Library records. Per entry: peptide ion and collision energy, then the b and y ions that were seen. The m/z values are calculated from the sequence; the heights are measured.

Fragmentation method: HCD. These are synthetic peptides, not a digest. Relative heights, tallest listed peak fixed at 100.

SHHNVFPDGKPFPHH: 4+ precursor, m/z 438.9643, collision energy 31
156.077 ... 100 y1
181.582 ... 2 b3 2+
225.098 ... 11 b2
238.604 ... 22 b4 2+
269.132 ... 1 y4 2+
288.138 ... 43 b5 2+
293.136 ... 11 y2
312.144 ... 3 b8 3+
317.658 ... 10 y5 2+
344.507 ... 16 y9 3+
361.672 ... 9 b6 2+
362.157 ... 23 b3
381.706 ... 1 y6 2+
390.188 ... 58 y3
410.217 ... 12 y7 2+
467.730 ... 12 y8 2+
476.200 ... 58 b4
516.257 ... 71 y9 2+
537.257 ... 5 y4
575.268 ... 81 b5
589.791 ... 7 y10 2+
634.310 ... 63 y5
722.337 ... 8 b6
762.405 ... 2 y6
819.426 ... 9 y7
934.453 ... 10 y8

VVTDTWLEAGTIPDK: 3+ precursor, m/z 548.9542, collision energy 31
147.113 ... 29 y1
199.144 ... 22 b2
262.140 ... 7 y2
359.193 ... 100 y3
516.266 ... 7 b5
630.346 ... 10 y6
701.383 ... 10 y7
702.346 ... 15 b6
830.425 ... 7 y8
943.509 ... 4 y9
1129.589 ... 4 y10

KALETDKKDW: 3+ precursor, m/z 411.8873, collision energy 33
200.139 ... 10 b2
205.097 ... 44 y1
288.661 ... 16 y4 2+
313.223 ... 15 b3
320.124 ... 21 y2
346.174 ... 11 y5 2+
396.698 ... 34 y6 2+
442.266 ... 11 b4
448.219 ... 57 y3
457.769 ... 14 b8 2+
461.219 ... 32 y7 2+
515.282 ... 11 b9 2+
517.761 ... 61 y8 2+
543.314 ... 4 b5
553.280 ... 100 y9 2+
576.314 ... 52 y4
658.341 ... 17 b6
691.341 ... 35 y5
786.436 ... 22 b7
792.389 ... 63 y6
921.431 ... 55 y7

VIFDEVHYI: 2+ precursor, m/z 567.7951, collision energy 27
132.102 ... 6 y1
213.160 ... 35 b2
266.150 ... 2 y4 2+
295.165 ... 3 y2
360.228 ... 1 b3
432.224 ... 22 y3
461.719 ... 6 y7 2+
518.261 ... 2 y8 2+
531.293 ... 6 y4
604.298 ... 1 b5
660.335 ... 8 y5
775.362 ... 19 y6
840.425 ... 1 b7
922.430 ... 100 y7
1035.515 ... 9 y8

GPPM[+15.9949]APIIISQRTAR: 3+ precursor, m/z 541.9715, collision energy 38
155.081 ... 68 b2
175.119 ... 26 y1
246.156 ... 4 y2
252.134 ... 24 b3
347.204 ... 6 y3
359.701 ... 1 y6 2+
399.170 ... 4 b4
416.243 ... 5 y7 2+
470.207 ... 3 b5
472.785 ... 9 y8 2+
503.305 ... 1 y4
529.327 ... 4 y9 2+
577.854 ... 100 y10 2+
613.372 ... 75 y11 2+
631.363 ... 2 y5
639.355 ... 2 b12 2+
680.344 ... 1 b7
686.890 ... 16 y12 2+
718.395 ... 7 y6
735.417 ... 68 y13 2+
831.480 ... 7 y7
944.564 ... 6 y8
1057.648 ... 2 y9
1154.700 ... 10 y10
1225.738 ... 4 y11

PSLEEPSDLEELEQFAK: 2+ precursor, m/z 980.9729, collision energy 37
147.113 ... 25 y1
185.092 ... 100 b2
218.150 ... 24 y2
298.176 ... 46 b3
365.218 ... 33 y3
427.219 ... 57 b4
493.277 ... 29 y4
556.261 ... 27 b5
622.320 ... 36 y5
703.346 ... 5 y12 2+
735.404 ... 30 y6
855.373 ... 6 b8
864.446 ... 19 y7
993.489 ... 18 y8
1106.573 ... 16 y9
1221.600 ... 8 y10
1226.542 ... 7 b11
1308.632 ... 11 y11
1405.685 ... 54 y12
1534.727 ... 6 y13

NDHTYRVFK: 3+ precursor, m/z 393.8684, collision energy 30
147.113 ... 92 y1
184.072 ... 25 b3 2+
197.128 ... 5 y3 2+
230.077 ... 20 b2
294.181 ... 33 y2
356.711 ... 22 y5 2+
393.250 ... 19 y3
394.178 ... 47 b6 2+
407.235 ... 100 y6 2+
443.712 ... 9 b7 2+
475.764 ... 61 y7 2+
517.246 ... 9 b8 2+
533.277 ... 37 y8 2+
549.351 ... 17 y4
712.414 ... 57 y5
813.462 ... 100 y6

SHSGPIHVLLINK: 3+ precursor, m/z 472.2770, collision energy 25
147.113 ... 11 y1
225.098 ... 58 b2
233.606 ... 1 b5 2+
244.166 ... 1 y4 2+
261.156 ... 16 y2
290.148 ... 1 b6 2+
312.130 ... 6 b3
350.242 ... 1 y6 2+
358.677 ... 70 b7 2+
369.152 ... 3 b4
374.240 ... 8 y3
408.212 ... 34 b8 2+
418.771 ... 18 y7 2+
464.754 ... 30 b9 2+
466.204 ... 2 b5
487.324 ... 14 y4
521.296 ... 29 b10 2+
523.840 ... 6 y9 2+
552.350 ... 17 y10 2+
577.838 ... 9 b11 2+
579.289 ... 29 b6
595.866 ... 100 y11 2+
600.408 ... 39 y5
634.859 ... 6 b12 2+
664.396 ... 1 y12 2+
699.476 ... 34 y6
716.347 ... 5 b7
815.416 ... 2 b8
836.535 ... 7 y7
928.500 ... 2 b9
949.619 ... 1 y8
1041.584 ... 2 b10
1154.668 ... 1 b11

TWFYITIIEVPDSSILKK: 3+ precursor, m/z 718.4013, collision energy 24
147.113 ... 4 y1
288.134 ... 36 b2
435.203 ... 5 b3
444.263 ... 10 y8 2+
614.861 ... 3 y11 2+
721.927 ... 12 y13 2+
778.469 ... 9 y14 2+
812.398 ... 4 b6
860.001 ... 22 y15 2+
887.520 ... 22 y8
933.535 ... 100 y16 2+
986.588 ... 5 y9
1115.631 ... 5 y10
1228.715 ... 6 y11